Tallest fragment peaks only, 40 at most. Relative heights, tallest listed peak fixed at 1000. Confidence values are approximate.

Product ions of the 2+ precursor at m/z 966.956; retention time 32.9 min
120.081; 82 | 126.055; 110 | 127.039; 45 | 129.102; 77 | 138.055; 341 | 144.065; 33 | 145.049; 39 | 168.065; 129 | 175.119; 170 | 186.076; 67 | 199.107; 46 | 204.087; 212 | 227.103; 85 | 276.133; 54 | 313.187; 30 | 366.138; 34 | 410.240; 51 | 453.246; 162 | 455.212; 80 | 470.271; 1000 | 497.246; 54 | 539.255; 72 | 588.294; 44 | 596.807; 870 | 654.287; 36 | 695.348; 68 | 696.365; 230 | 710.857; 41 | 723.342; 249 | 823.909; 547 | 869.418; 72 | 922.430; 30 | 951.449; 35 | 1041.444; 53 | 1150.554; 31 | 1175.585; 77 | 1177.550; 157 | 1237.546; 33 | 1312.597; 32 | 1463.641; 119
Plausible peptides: {"GNDPELDPNREPEPPTR": 0.90}
Modified residues: none
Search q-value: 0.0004
Neutral mass: 1931.897 Da
Residues whose order the peaks leave open: G1-D3, P4-E5, L6-D7, P8-E11, P12-E13, P14-T16
What each peak is: 175.119 -> y1 +R, 470.271 -> y4 +PPT, 696.365 -> y6 +PE, 596.807 -> y10++, 710.857 -> y12++ +LD, 823.909 -> y14++ +PE, 1237.546 -> b11, 1463.641 -> b13 +PE, 453.246 -> y4-NH3, 1175.585 -> y10-NH3, 588.294 -> y10-NH3++, 366.138 -> b4-H2O, 199.107 -> internal-PT, 227.103 -> internal-PE, 455.212 -> internal-DPEL, 497.246 -> internal-PNRE, 723.342 -> internal-PNREPE

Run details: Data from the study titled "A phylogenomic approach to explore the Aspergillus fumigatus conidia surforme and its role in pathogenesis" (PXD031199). Conditions of this sample: material: conidial surface peptides (trypsin shaving); medium: potato dextrose agar. Cleavage enzyme: trypsin. The mass spectrometer was Q Exactive HF.